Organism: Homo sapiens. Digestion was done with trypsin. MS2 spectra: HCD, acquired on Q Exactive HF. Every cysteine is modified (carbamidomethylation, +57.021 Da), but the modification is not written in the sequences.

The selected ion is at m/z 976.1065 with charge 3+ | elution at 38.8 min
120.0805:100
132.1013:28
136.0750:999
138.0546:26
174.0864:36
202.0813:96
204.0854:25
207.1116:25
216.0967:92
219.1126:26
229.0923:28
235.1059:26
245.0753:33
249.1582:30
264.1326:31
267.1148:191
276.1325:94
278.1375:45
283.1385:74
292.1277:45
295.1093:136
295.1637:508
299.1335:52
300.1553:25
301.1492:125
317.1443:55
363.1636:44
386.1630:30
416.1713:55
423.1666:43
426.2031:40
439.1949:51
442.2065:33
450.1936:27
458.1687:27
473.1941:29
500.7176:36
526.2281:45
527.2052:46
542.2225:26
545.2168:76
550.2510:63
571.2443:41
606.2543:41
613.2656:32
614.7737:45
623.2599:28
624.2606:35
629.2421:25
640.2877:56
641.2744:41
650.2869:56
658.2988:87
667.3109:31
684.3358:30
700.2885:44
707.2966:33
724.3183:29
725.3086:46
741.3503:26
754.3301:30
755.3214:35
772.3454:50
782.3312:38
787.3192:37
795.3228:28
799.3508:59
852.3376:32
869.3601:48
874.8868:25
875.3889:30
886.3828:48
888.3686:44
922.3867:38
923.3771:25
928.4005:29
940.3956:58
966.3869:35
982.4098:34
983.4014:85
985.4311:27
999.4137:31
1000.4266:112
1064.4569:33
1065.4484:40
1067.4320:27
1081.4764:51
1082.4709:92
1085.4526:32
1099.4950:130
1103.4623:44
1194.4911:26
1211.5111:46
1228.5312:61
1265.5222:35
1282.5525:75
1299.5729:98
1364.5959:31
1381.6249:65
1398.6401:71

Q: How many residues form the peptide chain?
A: It contains 26 residues.

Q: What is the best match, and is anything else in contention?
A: NSVDELNNNVEAVSQTSSSSFQYMYL (secure, 99%)

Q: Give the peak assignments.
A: immonium F = 120.0805, y(1) = 132.1013, immonium Y = 136.0750, a(2) = 174.0864, b(2) = 202.0813, int SF-CO = 207.1116, int SQ = 216.0967, int NN = 229.0923, int SF = 235.1059, int DE = 245.0753, int QY-CO = 264.1326, int YM-CO = 267.1148, int FQ = 276.1325, b(3)-H2O = 283.1385, int QY = 292.1277, int YM = 295.1093, y(2) = 295.1637, int SQT-H2O = 299.1335, int VEA = 300.1553, b(3) = 301.1492, int SQT = 317.1443, int SFQ = 363.1636, b(4) = 416.1713, int QYM = 423.1666, y(3) = 426.2031, int FQY = 439.1949, int SSFQ = 450.1936, int YMY = 458.1687, int SFQY = 526.2281, b(5)-H2O = 527.2052, b(5) = 545.2168, b(6)-H2O = 640.2877, b(6)-NH3 = 641.2744, b(6) = 658.2988, b(7)-H2O = 754.3301, b(7)-NH3 = 755.3214, b(7) = 772.3454, b(8)-NH3 = 869.3601, b(8) = 886.3828, b(9)-H2O = 982.4098, b(9)-NH3 = 983.4014, b(9) = 1000.4266, b(10)-H2O = 1081.4764, b(10)-NH3 = 1082.4709, b(10) = 1099.4950, b(11)-NH3 = 1211.5111, b(11) = 1228.5312, b(12)-NH3 = 1282.5525, b(12) = 1299.5729, b(13)-NH3 = 1381.6249, b(13) = 1398.6401

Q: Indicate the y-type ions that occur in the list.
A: y1, y2 and y3.

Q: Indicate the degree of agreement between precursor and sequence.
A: Expected m/z 976.1064; deviation +0.1 ppm.

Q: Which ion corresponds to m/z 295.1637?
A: Identity of m/z 295.1637: y(2) - the last 2 residues (YL), charge 1+.